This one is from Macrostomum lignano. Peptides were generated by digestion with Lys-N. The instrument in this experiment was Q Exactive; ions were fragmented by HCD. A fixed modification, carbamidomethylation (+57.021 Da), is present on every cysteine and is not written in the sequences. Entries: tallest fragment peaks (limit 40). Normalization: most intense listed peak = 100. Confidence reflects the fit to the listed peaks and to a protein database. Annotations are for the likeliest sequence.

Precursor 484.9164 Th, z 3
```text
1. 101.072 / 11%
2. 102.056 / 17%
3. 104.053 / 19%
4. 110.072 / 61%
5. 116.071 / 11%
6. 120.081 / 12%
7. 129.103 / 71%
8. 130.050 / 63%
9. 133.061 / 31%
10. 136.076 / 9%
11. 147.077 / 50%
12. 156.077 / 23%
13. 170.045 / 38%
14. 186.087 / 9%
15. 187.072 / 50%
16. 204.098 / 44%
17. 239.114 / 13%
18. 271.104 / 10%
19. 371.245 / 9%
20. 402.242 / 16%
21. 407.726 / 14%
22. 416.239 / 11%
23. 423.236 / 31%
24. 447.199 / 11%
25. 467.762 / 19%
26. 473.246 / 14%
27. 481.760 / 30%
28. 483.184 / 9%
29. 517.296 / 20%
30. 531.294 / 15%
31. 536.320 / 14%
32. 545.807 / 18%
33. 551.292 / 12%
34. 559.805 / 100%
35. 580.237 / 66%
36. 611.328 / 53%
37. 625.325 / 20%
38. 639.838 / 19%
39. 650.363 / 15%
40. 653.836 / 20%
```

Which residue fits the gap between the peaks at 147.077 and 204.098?
The separation is 57.021, consistent with glycine (G) at residue mass 57.021.

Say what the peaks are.
147.077 is y1 +Q; 204.098 is y2 +G; 416.239 is b7++; 481.760 is b8++ +M; 531.294 is b9++ +V; 559.805 is b10++ +G; 625.325 is b11++ +M; 653.836 is b12++ +G; 130.050 is y1-NH3; 186.087 is y2-H2O; 187.072 is y2-NH3; 407.726 is b7-NH3++; 473.246 is b8-NH3++; 551.292 is b10-NH3++; 101.072 is imm(Q); 104.053 is imm(M); 110.072 is imm(H)

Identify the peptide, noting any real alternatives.
RPRHQGVMVGMGQ
Assignment confidence: very strong, 99%

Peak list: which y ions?
y1 and y2.

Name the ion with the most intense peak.
m/z: 559.805 | Ion: b10++ | Description: the first 10 residues (RPRHQGVMVG), charge 2+

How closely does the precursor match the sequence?
Error in ppm: +2.5 (calculated m/z 484.9152).